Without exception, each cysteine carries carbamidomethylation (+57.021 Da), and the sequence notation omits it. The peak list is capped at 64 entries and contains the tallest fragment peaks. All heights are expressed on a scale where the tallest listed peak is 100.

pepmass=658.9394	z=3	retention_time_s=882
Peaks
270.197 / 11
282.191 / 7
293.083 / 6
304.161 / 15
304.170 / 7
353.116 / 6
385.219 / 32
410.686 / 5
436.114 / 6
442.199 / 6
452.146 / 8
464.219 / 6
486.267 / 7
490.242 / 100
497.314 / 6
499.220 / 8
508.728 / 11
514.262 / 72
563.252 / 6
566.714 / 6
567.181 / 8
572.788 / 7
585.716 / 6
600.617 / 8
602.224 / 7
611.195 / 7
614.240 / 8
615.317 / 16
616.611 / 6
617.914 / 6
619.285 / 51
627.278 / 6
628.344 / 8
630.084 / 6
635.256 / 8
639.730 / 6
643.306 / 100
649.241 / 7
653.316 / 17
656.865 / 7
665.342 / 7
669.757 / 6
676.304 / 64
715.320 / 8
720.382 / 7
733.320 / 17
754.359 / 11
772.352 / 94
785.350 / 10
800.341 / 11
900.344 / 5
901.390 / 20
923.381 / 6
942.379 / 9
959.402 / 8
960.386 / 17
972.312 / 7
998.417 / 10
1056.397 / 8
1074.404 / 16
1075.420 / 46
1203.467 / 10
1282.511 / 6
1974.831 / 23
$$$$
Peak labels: y2 at 304.161 | y3 at 490.242 | y4 at 619.285 | y5 at 676.304 | y6 at 733.320 | y8 at 959.402 | y9 at 1074.404 | y10 at 1203.467 | y10++ at 602.224 | b2 at 270.197 | b3 at 385.219 | b4 at 514.262 | b5 at 643.306 | b6 at 772.352 | b7 at 901.390 | y6-H2O at 715.320 | y9-H2O at 1056.397 | b7-H2O++ at 442.199 | b8-H2O at 998.417 | b12-H2O++ at 669.757 | a4 at 486.267
Top hit: RLDEEEEDN[-17.0265]EGGEWER - 70%

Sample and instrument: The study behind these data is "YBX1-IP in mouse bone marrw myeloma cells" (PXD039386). This sample is of Mus musculus origin. The sample: material: bone marrow myeloma cells; treatment: immunoprecipitation with anti-YBX1 antibody; extract: YBX1 immunoprecipitate, in-gel trypsin digest. Cleavage enzyme: trypsin. Acquisition details: instrument Q Exactive HF, fragmentation CID.